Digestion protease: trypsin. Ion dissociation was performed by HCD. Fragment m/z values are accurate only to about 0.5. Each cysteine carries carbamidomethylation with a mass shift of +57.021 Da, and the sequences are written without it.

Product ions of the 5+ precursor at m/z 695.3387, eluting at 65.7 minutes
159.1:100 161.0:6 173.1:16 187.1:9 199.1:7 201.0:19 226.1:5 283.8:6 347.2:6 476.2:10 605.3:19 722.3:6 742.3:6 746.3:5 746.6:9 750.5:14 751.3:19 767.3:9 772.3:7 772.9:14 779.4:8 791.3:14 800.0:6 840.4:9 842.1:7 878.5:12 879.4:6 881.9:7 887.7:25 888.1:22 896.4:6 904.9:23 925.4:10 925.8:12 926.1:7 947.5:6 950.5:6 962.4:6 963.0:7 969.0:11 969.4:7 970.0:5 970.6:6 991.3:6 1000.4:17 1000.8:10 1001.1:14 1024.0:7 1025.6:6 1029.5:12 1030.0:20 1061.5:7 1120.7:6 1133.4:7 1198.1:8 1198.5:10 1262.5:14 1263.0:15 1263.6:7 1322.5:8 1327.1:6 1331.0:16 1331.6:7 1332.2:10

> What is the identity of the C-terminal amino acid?
The residue is arginine (R).

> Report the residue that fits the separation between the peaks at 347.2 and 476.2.
Observed 129.0, residue mass 129.0, matched to glutamate (E).

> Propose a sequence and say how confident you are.
SVAESPQLHEEESLKEQLREYAQWEEATR
P(correct): 99%

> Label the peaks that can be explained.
[(159.1, "Imm-W"), (187.1, "b2"), (347.2, "y3"), (476.2, "y4"), (605.3, "y5"), (791.3, "y6"), (840.4, "y13++"), (887.7, "y21+++"), (904.9, "y14++"), (925.8, "y22+++"), (969.0, "y15++"), (1000.8, "y24+++"), (1025.6, "y16++"), (1061.5, "b10-NH3"), (1133.4, "y18++"), (1198.5, "y19++"), (1263.0, "y20++"), (1331.0, "y21++")]

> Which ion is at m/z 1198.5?
Peak at m/z 1198.5, assigned y19++: the last 19 residues (EESLKEQLREYAQWEEATR), charge 2+.

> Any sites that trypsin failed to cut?
2, on the C-terminal side of K15 and R19.